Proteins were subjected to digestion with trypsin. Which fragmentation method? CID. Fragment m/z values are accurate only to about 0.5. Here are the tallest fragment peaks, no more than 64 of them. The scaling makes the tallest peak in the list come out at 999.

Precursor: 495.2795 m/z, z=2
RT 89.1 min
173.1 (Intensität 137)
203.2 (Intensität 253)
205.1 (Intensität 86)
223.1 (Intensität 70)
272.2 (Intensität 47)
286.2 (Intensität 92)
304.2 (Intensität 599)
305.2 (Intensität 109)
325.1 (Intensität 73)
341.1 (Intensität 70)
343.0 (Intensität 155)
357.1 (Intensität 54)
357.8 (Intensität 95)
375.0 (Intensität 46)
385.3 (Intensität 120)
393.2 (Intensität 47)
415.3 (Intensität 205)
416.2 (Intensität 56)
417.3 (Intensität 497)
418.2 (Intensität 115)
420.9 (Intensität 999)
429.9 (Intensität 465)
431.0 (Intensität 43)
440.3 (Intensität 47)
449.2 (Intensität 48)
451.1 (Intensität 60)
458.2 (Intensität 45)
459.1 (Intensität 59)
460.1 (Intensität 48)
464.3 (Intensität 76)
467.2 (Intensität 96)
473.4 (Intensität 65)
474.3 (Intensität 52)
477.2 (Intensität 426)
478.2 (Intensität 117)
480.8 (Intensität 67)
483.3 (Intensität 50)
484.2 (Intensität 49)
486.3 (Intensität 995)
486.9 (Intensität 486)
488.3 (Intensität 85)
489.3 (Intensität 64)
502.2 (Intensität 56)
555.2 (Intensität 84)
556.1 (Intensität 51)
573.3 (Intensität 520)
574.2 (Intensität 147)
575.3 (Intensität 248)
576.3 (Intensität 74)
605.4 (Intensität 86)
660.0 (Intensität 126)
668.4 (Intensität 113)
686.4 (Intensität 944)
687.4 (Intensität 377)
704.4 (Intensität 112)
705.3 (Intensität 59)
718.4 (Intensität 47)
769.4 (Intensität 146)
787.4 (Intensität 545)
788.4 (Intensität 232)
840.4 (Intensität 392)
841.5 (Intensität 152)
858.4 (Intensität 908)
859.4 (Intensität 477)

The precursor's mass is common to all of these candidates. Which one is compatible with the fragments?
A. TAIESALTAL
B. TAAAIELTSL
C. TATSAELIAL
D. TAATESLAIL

Result: A, TAIESALTAL. Totals of matched b and y ions: 14 for A, 2 for B, 4 for C and 3 for D.

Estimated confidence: almost certain
Ions assigned:
203.2 y2 +AL
304.2 y3 +T
417.3 y4 +L
488.3 y5 +A
575.3 y6 +S
704.4 y7 +E
173.1 b2 +TA
286.2 b3 +I
415.3 b4 +E
502.2 b5 +S
573.3 b6 +A
686.4 b7 +L
787.4 b8 +T
858.4 b9 +A
555.2 b6-H2O
668.4 b7-H2O
769.4 b8-H2O
840.4 b9-H2O
486.3 precursor-H2O²⁺
416.2 b4+i
418.2 y4+i
574.2 b6+i
576.3 y6+i
687.4 b7+i
705.3 y7+i
788.4 b8+i
841.5 b9-H2O+i
859.4 b9+i